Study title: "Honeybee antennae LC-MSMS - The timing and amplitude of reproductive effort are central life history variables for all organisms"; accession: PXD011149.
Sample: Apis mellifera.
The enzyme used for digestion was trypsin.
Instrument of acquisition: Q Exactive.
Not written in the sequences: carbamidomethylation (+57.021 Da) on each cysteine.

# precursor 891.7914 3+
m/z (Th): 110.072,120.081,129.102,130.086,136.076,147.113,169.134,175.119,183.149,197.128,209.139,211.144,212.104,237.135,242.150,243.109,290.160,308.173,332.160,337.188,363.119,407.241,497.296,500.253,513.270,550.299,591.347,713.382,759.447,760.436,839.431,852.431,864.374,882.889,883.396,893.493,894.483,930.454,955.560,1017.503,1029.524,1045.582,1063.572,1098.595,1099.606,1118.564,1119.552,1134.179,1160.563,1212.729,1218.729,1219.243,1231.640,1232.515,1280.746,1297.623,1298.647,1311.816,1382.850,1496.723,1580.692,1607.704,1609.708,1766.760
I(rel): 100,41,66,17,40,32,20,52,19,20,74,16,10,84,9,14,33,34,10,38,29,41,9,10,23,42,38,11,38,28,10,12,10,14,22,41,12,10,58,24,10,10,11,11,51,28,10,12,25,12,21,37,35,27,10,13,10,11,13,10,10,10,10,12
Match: QPGVIDSHLVMHQLTCNGVLEGIR (60%)
Measured neutral mass: 2672.352 Da
Peak labels: imm. H 110.072, y1 175.119, y9-H2O(2+) 500.253, b9-NH3 930.454, y9 1017.503, b10-NH3 1029.524, y10 1118.564, b11-NH3 1160.563, y11 1231.640, b12-NH3 1297.623
Another precursor seems to contribute: HVAVPVERPVPVPIKVPVPAPYAIK, 3+, precursor 891.54. Ions: y1 147.113, b2 237.135, b3 308.173, b4 407.241, y5 591.347, y9 955.560, b12 1280.746